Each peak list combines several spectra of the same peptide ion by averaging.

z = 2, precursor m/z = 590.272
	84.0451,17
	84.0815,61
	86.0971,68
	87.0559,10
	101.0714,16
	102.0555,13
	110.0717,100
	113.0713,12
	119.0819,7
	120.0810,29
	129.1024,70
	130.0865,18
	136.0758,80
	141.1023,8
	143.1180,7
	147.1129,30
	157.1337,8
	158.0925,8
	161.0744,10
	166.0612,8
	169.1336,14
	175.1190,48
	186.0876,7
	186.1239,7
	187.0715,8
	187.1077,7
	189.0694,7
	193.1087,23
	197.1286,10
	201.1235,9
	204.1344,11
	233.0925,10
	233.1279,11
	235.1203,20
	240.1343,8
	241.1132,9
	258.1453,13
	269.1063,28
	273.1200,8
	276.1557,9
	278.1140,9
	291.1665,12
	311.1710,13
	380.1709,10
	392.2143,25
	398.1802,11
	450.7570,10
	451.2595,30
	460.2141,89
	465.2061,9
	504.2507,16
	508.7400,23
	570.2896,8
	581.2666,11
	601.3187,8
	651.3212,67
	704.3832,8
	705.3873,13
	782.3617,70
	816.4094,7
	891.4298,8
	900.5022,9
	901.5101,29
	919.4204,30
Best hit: YPHMFSGGQR
How sure: 0.99
Could also be: none close
Modified residues: none | Theoretical neutral mass: 1178.5291 Da | Share of listed intensity explained: 51% | Protein match: Dipeptide transport ATP-binding protein DppF (dppF, P37313) | Residues: 158-167 | Order taken from the database: S6-Q9
Ion assignments:
| m/z | ion |
|---|---|
| 84.05 | immonium Q-NH3 |
| 101.07 | immonium Q |
| 110.07 | immonium H |
| 120.08 | immonium F |
| 136.08 | immonium Y |
| 158.09 | y1-NH3 |
| 175.12 | y1 |
| 186.09 | internal GQ |
| 233.13 | a2 |
| 235.12 | internal PH |
| 241.11 | internal HM-CO |
| 269.11 | internal HM |
| 380.17 | b3-H2O |
| 398.18 | b3 |
| 460.21 | y8++ |
| 504.25 | y5 |
| 508.74 | y9++ |
| 581.27 | prec-H2O++ |
| 651.32 | y6 |
| 782.36 | y7 |
| 919.42 | y8 |

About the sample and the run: The sample was sourced from Escherichia coli. Precursors were fragmented using HCD.